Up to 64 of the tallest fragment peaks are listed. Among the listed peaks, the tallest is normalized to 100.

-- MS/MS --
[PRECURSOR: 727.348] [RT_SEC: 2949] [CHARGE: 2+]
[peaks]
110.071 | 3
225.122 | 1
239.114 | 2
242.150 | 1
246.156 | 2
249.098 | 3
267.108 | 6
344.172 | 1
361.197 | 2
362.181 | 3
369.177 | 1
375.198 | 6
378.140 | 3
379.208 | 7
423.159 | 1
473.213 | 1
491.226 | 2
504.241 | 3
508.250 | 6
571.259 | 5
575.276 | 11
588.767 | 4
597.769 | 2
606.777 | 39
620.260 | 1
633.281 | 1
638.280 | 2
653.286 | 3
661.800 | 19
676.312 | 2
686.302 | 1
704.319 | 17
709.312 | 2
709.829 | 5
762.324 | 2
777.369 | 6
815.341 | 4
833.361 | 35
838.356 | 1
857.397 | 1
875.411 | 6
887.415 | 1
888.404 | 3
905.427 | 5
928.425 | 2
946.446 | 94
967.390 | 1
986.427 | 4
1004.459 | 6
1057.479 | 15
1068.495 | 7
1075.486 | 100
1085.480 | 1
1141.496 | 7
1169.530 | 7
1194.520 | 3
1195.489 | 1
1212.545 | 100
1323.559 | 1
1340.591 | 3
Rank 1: IQHELEEAEERA 50% or LQHELEEAEERA 50%
Precursor neutral mass: 1452.681 Da
Annotation (best match):
110.071  H immonium
225.122  b2-NH3
239.114  int HE-CO
242.150  b2
246.156  y2
249.098  int HE-H2O
267.108  int HE
361.197  b3-H2O
362.181  b3-NH3
375.198  y3
379.208  b3
491.226  b4-NH3
504.241  y4
508.250  b4
575.276  y5
597.769  y10-H2O++
606.777  y10++
661.800  y11-H2O++
704.319  y6
833.361  y7
946.446  y8
1057.479  y9-H2O
1075.486  y9
1212.545  y10

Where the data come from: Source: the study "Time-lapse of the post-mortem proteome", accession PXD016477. Sample organism: Mus musculus. Sample details: strain: CBB6F1; material: mandible (dentary); genotype: wild type; treatment: post-mortem at 21 °C; time: 24 h post-mortem. The proteins had been digested by trypsin. Tandem mass spectra were obtained on Q Exactive.